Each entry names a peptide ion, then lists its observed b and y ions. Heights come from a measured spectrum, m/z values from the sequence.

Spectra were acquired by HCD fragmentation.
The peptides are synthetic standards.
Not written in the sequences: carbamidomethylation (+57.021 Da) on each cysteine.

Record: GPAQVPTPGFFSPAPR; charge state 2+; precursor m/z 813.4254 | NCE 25
{155.081, 1} [b2]
{226.119, 2} [b3]
{272.172, 1} [y2]
{354.177, 11} [b4]
{440.262, 1} [y4]
{453.246, 38} [b5]
{488.256, 2} [y9²⁺]
{527.294, 2} [y5]
{550.298, 1} [b6]
{587.306, 3} [y11²⁺]
{636.840, 2} [y12²⁺]
{651.346, 4} [b7]
{674.362, 1} [y6]
{700.870, 1} [y13²⁺]
{784.915, 1} [y15²⁺]
{805.420, 1} [b9]
{975.505, 9} [y9]
{1076.552, 2} [y10]
{1099.557, 1} [b11]
{1173.605, 100} [y11]
{1186.589, 1} [b12]
{1272.674, 8} [y12]
{1354.679, 1} [b14]
{1400.732, 1} [y13]
{1471.769, 1} [y14]

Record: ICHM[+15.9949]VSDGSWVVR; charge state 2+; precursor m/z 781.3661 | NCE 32
{175.119, 29} [y1]
{274.122, 15} [b2]
{274.187, 9} [y2]
{373.256, 8} [y3]
{411.181, 62} [b3]
{558.216, 26} [b4]
{576.279, 4} [y10²⁺]
{644.809, 98} [y11²⁺]
{646.367, 5} [y5]
{657.285, 14} [b5]
{703.389, 70} [y6]
{724.824, 32} [y12²⁺]
{744.317, 3} [b6]
{818.416, 26} [y7]
{859.344, 3} [b7]
{905.448, 91} [y8]
{916.365, 2} [b8]
{1004.516, 100} [y9]
{1151.551, 39} [y10]
{1288.610, 15} [y11]

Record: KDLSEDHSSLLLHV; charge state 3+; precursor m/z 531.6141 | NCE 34
{118.086, 17} [y1]
{244.129, 12} [b2]
{255.145, 100} [y2]
{357.213, 7} [b3]
{368.229, 16} [y3]
{413.190, 15} [b7²⁺]
{453.264, 7} [y8²⁺]
{456.707, 7} [b8²⁺]
{481.313, 9} [y4]
{500.223, 21} [b9²⁺]
{510.777, 6} [y9²⁺]
{556.765, 41} [b10²⁺]
{613.307, 37} [b11²⁺]
{618.815, 14} [y11²⁺]
{669.849, 10} [b12²⁺]
{675.357, 19} [y12²⁺]
{681.429, 8} [y6]
{688.315, 24} [b6]
{732.870, 31} [y13²⁺]
{768.461, 20} [y7]
{1112.522, 4} [b10]
{1225.606, 6} [b11]

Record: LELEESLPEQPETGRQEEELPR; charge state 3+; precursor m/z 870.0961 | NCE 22
{175.119, 1} [y1]
{243.134, 17} [b2]
{356.218, 6} [b3]
{485.261, 5} [b4]
{607.810, 1} [y10²⁺]
{614.303, 4} [b5]
{701.335, 6} [b6]
{720.857, 10} [y12²⁺]
{784.887, 3} [y13²⁺]
{814.419, 10} [b7]
{849.408, 5} [y14²⁺]
{897.935, 100} [y15²⁺]
{954.477, 13} [y16²⁺]
{997.993, 21} [y17²⁺]
{1062.514, 18} [y18²⁺]
{1127.035, 13} [y19²⁺]
{1168.573, 2} [b10]
{1183.577, 13} [y20²⁺]